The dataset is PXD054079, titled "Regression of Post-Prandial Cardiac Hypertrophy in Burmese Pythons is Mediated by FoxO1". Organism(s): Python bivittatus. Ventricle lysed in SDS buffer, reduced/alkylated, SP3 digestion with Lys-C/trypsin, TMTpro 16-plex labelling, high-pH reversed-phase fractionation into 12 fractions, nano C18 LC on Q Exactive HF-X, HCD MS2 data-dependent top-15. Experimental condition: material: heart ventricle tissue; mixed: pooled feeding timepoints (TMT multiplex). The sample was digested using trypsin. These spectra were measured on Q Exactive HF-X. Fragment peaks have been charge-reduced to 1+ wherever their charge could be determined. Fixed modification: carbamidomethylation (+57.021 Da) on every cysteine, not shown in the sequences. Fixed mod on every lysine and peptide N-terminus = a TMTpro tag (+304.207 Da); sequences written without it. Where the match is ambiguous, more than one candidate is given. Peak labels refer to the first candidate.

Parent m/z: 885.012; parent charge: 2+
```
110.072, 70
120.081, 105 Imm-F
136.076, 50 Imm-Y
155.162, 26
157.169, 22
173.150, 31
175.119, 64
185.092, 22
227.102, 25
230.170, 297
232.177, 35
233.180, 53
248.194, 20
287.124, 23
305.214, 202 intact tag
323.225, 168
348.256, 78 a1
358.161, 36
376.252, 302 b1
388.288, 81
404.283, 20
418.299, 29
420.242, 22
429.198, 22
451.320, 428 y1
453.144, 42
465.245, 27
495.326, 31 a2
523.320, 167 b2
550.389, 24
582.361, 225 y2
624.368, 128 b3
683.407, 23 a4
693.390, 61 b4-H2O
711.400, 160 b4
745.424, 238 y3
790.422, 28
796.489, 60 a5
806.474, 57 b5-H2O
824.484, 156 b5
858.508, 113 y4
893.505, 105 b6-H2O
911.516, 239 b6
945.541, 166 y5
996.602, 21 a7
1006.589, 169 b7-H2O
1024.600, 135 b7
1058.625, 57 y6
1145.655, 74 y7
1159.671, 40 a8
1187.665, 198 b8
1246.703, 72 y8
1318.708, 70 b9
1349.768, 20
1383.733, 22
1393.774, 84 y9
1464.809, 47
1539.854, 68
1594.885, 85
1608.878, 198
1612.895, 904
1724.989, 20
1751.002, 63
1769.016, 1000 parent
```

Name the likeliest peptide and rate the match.
- AFTSLSLYMK, 99%

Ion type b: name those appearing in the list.
b1, b2, b3, b4, b5, b6, b7, b8 and b9.

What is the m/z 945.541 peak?
The annotation at m/z 945.541 is y5, which stands for the last 5 residues (SLYMK), charge 1+.

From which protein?
Laminin subunit alpha-4 (LAMA4, A0A9F2R0Q6), residues 859 to 868.